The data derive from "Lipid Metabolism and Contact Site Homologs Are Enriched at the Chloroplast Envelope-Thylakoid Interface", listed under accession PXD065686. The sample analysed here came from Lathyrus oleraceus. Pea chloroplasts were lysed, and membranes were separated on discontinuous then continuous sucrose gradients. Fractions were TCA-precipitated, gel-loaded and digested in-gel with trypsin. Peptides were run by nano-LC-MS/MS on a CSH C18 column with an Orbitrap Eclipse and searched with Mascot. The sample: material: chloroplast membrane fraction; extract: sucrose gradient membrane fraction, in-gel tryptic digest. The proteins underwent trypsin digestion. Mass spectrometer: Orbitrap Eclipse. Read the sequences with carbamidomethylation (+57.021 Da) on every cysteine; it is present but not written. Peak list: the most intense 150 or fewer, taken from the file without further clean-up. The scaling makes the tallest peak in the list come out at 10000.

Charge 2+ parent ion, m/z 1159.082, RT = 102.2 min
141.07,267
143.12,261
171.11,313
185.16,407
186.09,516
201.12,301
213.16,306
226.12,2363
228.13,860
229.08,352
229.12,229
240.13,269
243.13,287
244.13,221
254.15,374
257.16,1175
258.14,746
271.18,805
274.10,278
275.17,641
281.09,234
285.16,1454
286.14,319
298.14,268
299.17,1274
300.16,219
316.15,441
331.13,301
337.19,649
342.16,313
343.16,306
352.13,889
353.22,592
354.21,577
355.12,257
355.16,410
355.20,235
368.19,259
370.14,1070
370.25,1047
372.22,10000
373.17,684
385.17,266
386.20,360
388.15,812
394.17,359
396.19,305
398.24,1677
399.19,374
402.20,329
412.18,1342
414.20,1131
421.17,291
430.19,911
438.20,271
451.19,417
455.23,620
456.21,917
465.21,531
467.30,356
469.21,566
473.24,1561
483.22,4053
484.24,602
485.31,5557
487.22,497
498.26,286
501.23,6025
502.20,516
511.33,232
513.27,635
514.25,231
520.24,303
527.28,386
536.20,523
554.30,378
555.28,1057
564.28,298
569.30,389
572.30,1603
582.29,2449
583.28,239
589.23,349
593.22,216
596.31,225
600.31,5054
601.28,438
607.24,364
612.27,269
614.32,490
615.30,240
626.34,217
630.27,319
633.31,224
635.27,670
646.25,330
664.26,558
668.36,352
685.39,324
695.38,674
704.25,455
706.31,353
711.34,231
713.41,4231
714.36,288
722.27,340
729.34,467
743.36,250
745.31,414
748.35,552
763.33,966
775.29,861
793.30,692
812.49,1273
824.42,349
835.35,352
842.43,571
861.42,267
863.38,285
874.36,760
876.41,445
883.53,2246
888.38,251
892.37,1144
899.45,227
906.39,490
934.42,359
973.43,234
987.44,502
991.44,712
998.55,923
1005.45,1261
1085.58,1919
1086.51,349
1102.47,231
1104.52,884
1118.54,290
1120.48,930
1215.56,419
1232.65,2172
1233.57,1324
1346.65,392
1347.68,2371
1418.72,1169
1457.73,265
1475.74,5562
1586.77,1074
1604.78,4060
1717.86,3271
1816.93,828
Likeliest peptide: SDLGGAVIEGADFSDAVLDLPQK
Probability correct: 99%
Elemental formula: C101H161N25O37 | Theoretical neutral mass: 2316.1485 Da | Share of listed intensity explained: 60% | Protein match: Thylakoid lumenal protein TL20.3, chloroplastic (KIW84_025236, A0A9D4YLC0) | Residues: 175-197 | Species: Pisum sativum
Assignments: 275.17 -> y2, 372.22 -> y3, 485.31 -> y4, 713.41 -> y6, 812.49 -> y7, 883.53 -> y8, 998.55 -> y9, 1085.58 -> y10, 1232.65 -> y11, 1347.68 -> y12, 1418.72 -> y13, 1475.74 -> y14, 1604.78 -> y15, 1717.86 -> y16, 1816.93 -> y17, 316.15 -> b3, 373.17 -> b4, 430.19 -> b5, 501.23 -> b6, 842.43 -> b9, 899.45 -> b10, 257.16 -> y2-H2O, 258.14 -> y2-NH3, 354.21 -> y3-H2O, 355.20 -> y3-NH3, 467.30 -> y4-H2O, 1457.73 -> y14-H2O, 1586.77 -> y15-H2O, 298.14 -> b3-H2O, 355.16 -> b4-H2O, 412.18 -> b5-H2O, 483.22 -> b6-H2O, 582.29 -> b7-H2O, 695.38 -> b8-H2O, 824.42 -> b9-H2O, 402.20 -> a5, 473.24 -> a6, 143.12 -> internal-LG-CO, 171.11 -> internal-LG, 185.16 -> internal-VI-CO, 186.09 -> internal-GGA, 201.12 -> internal-DL-CO, 213.16 -> internal-VI, 226.12 -> internal-PQ, 228.13 -> internal-LGG, 229.12 -> internal-DL, 243.13 -> internal-IE, 274.10 -> internal-SDA, 285.16 -> internal-GGAV, 286.14 -> internal-DLG, 299.17 -> internal-LGGA, 300.16 -> internal-IEG, 343.16 -> internal-DLGG, 421.17 -> internal-ADFS